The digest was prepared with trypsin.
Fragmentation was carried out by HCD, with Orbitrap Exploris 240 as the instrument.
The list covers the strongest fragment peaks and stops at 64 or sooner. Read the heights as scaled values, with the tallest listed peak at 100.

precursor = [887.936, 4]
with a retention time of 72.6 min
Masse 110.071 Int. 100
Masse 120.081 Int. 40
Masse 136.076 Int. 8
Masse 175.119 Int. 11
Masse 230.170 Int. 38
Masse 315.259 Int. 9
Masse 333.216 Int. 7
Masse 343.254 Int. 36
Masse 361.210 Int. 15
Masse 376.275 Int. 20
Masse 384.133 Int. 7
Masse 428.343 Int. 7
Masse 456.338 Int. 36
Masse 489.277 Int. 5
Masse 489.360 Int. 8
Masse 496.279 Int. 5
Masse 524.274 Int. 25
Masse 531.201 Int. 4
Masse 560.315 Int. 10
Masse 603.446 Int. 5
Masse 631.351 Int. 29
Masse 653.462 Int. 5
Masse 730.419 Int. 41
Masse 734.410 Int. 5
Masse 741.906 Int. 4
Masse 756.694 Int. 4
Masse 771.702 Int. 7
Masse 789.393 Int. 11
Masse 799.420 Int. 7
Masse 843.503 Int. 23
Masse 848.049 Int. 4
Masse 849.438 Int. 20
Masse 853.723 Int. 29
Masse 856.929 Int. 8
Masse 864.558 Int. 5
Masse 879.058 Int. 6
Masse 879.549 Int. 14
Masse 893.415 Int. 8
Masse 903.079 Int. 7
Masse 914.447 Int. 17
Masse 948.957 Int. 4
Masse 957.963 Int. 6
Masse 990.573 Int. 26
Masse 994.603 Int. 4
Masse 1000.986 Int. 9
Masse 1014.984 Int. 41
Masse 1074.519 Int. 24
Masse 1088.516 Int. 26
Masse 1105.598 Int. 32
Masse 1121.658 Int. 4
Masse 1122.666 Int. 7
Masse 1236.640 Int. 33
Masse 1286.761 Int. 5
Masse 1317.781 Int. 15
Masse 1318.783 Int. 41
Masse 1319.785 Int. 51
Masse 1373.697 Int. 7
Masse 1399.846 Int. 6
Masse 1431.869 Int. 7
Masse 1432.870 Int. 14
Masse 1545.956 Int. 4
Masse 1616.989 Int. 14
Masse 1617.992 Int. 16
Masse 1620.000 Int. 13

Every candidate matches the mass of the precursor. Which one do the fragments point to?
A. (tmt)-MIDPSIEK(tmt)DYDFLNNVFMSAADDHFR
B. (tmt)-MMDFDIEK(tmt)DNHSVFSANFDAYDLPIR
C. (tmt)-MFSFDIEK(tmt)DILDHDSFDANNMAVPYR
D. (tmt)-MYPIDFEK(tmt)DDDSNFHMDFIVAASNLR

The answer is D. Count the b and y ions that match: 2 for A, 2 for B, 2 for C and 23 for D.

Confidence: 0.99
Fragment ions:
mz,ion
110.07,imm H
120.08,imm F
136.08,imm Y
175.12,y1
230.17,cleaved tag
333.22,a1
361.21,b1
384.13,int(HMD)
489.28,y4
496.28,a2
524.27,b2
531.20,int(FHMD)
560.32,y5
631.35,y6
730.42,y7
734.41,b4
741.91,b8(2+)
771.70,b15(3+)
799.42,b9(2+)
843.50,y8
849.44,b5
853.72,b17(3+)
856.93,b10(2+)
914.45,b11(2+)
948.96,b12-H2O(2+)
957.96,b12(2+)
990.57,y9
1014.98,b13(2+)
1088.52,b14(2+)
1105.60,y10
1236.64,y11
1373.70,y12